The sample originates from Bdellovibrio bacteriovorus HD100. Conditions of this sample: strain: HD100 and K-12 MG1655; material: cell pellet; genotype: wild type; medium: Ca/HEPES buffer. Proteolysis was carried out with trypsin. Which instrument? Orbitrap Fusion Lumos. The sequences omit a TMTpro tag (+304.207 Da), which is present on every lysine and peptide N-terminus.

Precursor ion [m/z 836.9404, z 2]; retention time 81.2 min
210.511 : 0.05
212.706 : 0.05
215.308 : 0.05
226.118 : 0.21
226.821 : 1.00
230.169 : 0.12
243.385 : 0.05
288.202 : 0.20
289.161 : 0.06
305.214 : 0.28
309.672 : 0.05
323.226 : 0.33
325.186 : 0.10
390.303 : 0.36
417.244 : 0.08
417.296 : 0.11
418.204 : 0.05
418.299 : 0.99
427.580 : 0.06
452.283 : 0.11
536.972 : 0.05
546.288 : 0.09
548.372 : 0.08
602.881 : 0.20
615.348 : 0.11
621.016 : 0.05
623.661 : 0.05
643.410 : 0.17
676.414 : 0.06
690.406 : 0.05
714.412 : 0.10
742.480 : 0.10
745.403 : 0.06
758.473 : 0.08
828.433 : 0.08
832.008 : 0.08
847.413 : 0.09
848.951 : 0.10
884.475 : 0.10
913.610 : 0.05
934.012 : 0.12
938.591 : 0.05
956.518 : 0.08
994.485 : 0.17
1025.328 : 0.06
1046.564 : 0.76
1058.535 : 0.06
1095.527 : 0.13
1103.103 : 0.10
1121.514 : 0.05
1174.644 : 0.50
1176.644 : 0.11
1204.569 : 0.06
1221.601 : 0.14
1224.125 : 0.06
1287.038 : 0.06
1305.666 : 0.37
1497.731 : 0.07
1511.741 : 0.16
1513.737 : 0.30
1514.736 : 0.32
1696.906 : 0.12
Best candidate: FYVQNWIENR (confidence 0.90)
Mods: only the fixed ones
Chemical formula: C72[13C]7H114N18[15N]2O20
Calculated mass: 1671.8694 Da
Matched intensity: 11%
Source protein: Putative methyltransferase (Bd1701, Q6MMD4)
Location: 11-20
Order taken from the database: Q4-N5, W6-I7, N9-R10
Ions assigned:
289.161  y2
305.214  tag ion
418.204  y3
452.283  b1
615.348  b2
714.412  b3
828.433  parent-NH3(2+)
956.518  b5
1058.535  y8
1204.569  y9-NH3
1221.601  y9